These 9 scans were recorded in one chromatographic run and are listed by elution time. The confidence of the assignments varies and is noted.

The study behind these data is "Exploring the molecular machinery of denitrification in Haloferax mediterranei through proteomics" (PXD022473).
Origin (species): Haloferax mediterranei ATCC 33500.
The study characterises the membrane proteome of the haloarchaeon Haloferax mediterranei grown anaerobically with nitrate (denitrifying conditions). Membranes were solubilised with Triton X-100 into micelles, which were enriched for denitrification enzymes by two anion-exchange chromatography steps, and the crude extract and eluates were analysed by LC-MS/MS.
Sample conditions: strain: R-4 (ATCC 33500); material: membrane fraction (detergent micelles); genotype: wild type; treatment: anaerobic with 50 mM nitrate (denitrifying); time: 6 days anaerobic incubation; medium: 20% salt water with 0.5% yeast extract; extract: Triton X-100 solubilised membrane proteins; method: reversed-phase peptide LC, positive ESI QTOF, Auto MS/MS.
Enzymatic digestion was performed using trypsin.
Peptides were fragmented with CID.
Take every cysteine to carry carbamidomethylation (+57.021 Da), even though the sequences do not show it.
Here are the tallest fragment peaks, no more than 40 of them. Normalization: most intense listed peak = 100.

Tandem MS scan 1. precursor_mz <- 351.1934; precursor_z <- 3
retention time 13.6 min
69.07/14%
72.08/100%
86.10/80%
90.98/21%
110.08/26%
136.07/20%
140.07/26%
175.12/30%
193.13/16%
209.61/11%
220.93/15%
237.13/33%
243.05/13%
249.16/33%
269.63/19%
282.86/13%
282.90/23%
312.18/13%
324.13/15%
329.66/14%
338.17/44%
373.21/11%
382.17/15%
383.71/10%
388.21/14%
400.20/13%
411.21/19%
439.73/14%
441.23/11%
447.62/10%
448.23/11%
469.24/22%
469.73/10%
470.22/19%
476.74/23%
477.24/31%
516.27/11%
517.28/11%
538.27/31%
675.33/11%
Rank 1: IYVHPEHR isolated at M+1
Reliability: 0.90
Protein's organism: Haloferax mediterranei
Assignments: imm(V) 72.08 | imm(L/I) 86.10 | imm(Y) 136.07 | y1 175.12 | VH internal 237.13 | a2 249.16 | y4(2+) 269.63 | y2 312.18 | y5-NH3(2+) 329.66 | y5(2+) 338.17 | YVH internal 400.20 | y3 441.23 | y7(2+) 469.24 | y4 538.27 | y5 675.33

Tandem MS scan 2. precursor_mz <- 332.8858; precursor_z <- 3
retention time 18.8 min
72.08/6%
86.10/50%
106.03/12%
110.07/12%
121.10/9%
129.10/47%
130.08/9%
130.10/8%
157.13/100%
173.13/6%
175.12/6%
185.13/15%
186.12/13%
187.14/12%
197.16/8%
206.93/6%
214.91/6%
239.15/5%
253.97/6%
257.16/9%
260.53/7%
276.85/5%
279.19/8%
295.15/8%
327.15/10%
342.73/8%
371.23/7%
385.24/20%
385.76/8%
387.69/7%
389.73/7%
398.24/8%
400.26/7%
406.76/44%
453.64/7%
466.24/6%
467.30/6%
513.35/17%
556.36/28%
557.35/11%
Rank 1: AIAGKPLK[+43.0058]R
Reliability: 0.70
Alternatives: AIAGK[+43.0058]PLKR - 0.15
The peaks do not settle the modification site.
Assignments for the leading candidate: imm(L/I) 86.10 | a2 157.13 | y1 175.12 | b2 185.13 | GK internal 186.12 | AGK internal 257.16 | y5(2+) 342.73 | y7-NH3(2+) 398.24 | y7(2+) 406.76 | y4 556.36

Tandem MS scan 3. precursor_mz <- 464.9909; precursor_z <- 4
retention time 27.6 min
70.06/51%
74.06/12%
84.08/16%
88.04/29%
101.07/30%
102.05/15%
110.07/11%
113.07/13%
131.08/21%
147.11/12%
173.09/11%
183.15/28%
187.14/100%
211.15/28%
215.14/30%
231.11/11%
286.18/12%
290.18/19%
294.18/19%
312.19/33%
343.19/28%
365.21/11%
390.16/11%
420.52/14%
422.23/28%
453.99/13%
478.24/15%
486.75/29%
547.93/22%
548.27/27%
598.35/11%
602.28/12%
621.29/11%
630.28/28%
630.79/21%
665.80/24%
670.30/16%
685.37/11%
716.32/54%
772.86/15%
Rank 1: TIPITAGDDEGTSSAHRK isolated at M+1
Reliability: 0.90
Protein's organism: Haloferax mediterranei
Assignments: imm(P) 70.06 | imm(K-NH3) 84.08 | imm(D) 88.04 | imm(E) 102.05 | imm(H) 110.07 | y1 147.11 | a2 187.14 | b2 215.14 | y2-NH3 286.18 | b3-H2O 294.18 | b3 312.19 | y6(2+) 343.19 | y12(3+) 420.52 | y8(2+) 422.23 | y9-NH3(2+) 478.24 | y9(2+) 486.75 | y16(3+) 547.93 | y5 598.35 | y12-H2O(2+) 621.29 | y12(2+) 630.28 | y13(2+) 665.80 | y6 685.37 | y14(2+) 716.32 | y15(2+) 772.86

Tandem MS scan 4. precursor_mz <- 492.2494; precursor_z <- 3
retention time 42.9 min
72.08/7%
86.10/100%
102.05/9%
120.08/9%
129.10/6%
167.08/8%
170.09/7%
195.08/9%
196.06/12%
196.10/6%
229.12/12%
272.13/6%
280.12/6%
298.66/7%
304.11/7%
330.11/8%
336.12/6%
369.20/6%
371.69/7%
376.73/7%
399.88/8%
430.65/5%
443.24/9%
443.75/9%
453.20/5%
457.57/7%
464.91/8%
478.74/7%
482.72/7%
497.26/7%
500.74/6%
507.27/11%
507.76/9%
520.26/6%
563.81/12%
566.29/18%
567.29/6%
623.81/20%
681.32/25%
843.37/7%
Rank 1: EM[+15.9949]ALQFAAVQHGR isolated at M+1
Reliability: 0.65
Assignments: imm(V) 72.08 | imm(L/I) 86.10 | a1 102.05 | imm(F) 120.08 | b3-H2O 330.11 | y3 369.20 | y8(2+) 443.24 | y4 497.26 | y9(2+) 507.27 | y10(2+) 563.81

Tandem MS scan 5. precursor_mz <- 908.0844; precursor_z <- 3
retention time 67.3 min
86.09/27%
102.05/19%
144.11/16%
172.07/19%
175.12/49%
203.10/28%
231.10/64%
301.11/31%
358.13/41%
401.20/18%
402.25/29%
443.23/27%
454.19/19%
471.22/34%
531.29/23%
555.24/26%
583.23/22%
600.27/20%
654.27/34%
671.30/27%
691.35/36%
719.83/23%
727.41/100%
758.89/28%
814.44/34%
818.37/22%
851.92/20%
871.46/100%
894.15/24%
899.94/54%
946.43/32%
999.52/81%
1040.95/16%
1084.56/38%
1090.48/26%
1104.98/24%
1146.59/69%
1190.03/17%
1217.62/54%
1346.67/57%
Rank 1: TELGIEYQEAQPSASEEFPQYQR, carrying a sodium ion in place of a proton (+21.982 Da) at an undetermined site
Reliability: 0.40
Assignments: imm(L/I) 86.09 | imm(E) 102.05 | y1 175.12 | a2 203.10 | b2 231.10 | b4 401.20 | y11(2+) 671.30 | y5 691.35 | y12(2+) 719.83 | y18(2+) 1104.98 | y20(2+) 1190.03

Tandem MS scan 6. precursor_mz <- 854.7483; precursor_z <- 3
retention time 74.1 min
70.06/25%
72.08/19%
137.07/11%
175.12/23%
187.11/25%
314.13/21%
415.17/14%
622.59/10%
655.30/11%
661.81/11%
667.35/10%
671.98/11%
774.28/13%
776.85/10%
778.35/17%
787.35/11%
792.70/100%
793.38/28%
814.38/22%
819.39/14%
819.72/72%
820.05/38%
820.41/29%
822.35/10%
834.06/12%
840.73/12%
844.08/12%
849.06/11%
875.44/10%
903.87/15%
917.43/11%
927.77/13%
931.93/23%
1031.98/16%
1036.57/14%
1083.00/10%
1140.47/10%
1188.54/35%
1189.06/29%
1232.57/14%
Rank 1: VSPDTTVVWEWTGNGGTHNVVER with a sodium ion in place of a proton (+21.982 Da); the site is not settled
Reliability: 0.40
Assignments: imm(P) 70.06 | imm(V) 72.08 | y1 175.12 | b2 187.11 | PDT internal 314.13 | y21(3+) 792.70 | precursor-NH3(3+) 849.06 | y16(2+) 931.93 | y18(2+) 1031.98 | y21(2+) 1188.54

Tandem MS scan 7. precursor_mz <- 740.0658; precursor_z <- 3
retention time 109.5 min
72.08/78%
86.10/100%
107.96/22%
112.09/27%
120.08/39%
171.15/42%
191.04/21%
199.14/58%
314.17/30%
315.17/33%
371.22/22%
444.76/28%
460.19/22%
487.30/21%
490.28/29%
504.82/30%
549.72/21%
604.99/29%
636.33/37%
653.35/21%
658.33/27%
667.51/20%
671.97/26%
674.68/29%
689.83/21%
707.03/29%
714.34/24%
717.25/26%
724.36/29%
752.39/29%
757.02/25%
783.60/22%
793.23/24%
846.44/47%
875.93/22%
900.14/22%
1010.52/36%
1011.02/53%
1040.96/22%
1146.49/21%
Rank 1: unknown

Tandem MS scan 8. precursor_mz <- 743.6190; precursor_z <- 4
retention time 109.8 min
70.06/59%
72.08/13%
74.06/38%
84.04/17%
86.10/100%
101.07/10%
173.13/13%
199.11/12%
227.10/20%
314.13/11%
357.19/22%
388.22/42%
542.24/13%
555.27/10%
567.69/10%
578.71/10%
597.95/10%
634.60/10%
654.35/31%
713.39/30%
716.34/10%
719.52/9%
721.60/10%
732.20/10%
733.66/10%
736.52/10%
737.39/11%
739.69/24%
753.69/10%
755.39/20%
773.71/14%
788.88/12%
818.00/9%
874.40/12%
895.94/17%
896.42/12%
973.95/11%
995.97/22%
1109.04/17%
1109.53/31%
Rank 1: APTGVEVTPESLDVIAEAEAQLPLDPSGK and a calcium ion in place of two protons (+37.947 Da), position not fixed by the fragments
Reliability: 0.40
Assignments: imm(P) 70.06 | imm(V) 72.08 | imm(T) 74.06 | imm(L/I) 86.10 | imm(Q) 101.07 | PT internal 199.11 | PE internal 227.10 | PES internal 314.13 | y7(2+) 357.19 | y4 388.22 | b6 555.27 | b7 654.35 | y7 713.39 | b8-H2O 737.39 | b8 755.39 | y15(2+) 788.88 | y17(2+) 895.94 | y19(2+) 995.97 | y21(2+) 1109.04 | y21(2+)+i 1109.53

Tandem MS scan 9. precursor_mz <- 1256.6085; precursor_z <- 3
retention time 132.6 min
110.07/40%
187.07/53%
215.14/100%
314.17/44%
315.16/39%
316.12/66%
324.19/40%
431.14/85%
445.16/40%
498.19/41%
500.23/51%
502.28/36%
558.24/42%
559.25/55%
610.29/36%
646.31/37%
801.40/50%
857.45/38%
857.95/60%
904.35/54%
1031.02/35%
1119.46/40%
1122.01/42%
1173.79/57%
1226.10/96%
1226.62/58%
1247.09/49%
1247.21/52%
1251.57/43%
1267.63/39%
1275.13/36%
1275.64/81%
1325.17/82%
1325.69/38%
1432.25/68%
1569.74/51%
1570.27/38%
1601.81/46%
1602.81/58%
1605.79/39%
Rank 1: ELADEADCTLVVFDETMLLPHVEFPSAFVDTVR isolated at M+2
Reliability: 0.45
Assignments: imm(H) 110.07 | a2 215.14 | b3 314.17 | b5 558.24 | b5+i 559.25 | y15(2+) 857.45 | y15(2+)+i 857.95 | y11 1267.63 | y22(2+) 1275.13 | y22(2+)+i 1275.64